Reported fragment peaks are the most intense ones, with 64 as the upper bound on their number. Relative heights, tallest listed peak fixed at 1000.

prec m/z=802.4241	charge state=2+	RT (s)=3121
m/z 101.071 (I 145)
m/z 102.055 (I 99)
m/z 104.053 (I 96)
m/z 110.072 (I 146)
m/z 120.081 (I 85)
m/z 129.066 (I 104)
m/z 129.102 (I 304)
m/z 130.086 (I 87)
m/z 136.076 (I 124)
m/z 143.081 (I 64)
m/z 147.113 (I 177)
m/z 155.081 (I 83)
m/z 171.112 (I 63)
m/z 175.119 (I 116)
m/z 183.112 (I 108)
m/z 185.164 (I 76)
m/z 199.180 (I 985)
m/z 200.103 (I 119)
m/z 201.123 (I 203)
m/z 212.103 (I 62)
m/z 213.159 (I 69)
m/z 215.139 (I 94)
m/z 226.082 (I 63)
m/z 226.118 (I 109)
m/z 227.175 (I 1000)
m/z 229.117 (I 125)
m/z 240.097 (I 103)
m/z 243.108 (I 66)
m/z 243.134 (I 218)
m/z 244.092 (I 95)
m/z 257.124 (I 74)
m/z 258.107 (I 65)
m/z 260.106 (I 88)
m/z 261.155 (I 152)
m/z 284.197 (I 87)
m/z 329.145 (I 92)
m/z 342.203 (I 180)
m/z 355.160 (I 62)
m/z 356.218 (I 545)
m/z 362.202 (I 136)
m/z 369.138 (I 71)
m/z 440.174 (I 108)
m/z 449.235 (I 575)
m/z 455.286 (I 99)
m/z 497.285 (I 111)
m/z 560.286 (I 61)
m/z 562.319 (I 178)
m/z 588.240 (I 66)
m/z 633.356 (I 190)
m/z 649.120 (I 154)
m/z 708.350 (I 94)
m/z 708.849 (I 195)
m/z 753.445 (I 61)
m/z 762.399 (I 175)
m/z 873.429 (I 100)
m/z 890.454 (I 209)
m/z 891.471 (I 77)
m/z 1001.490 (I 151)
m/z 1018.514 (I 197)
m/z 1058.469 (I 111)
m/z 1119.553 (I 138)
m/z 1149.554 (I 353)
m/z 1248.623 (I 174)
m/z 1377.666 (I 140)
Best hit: ILEVMQQEAISTNK (99%)
PTMs: none
Explained intensity: 73%
Bonds covered: 12 of 13
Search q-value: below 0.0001
Protein match: IGF-II mRNA-binding protein, isoform L (Imp, M9NF14)
Location: 207-220
Residues the ladder does not order: none
What each peak is:
- 227.18: b2
- 199.18: a2
- 449.24: y4
- 356.22: b3
- 1149.55: y10
- 129.10: y1-18
- 243.13: int LE
- 890.45: y8
- 201.12: int IS
- 1018.51: y9
- 633.36: y6
- 342.20: int LEV
- 562.32: y5
- 147.11: y1
- 762.40: y7
- 1248.62: y11
- 261.16: y2
- 1001.49: y9-17
- 101.07: immonium Q
- 1377.67: y12
- 362.20: y3
- 229.12: int EV
- 183.11: int IS-18
- 240.10: int QE-18
- 873.43: y8-17
- 455.29: b4
- 102.06: immonium E
- 104.05: immonium M
- 215.14: int LE-28
- 329.15: int QEA
- 260.11: int MQ
- 130.09: y1-17
- 257.12: int QQ
- 258.11: int QE

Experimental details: Origin (species): Drosophila melanogaster. Proteolysis: trypsin. Instrument = Q Exactive; fragmentation = HCD.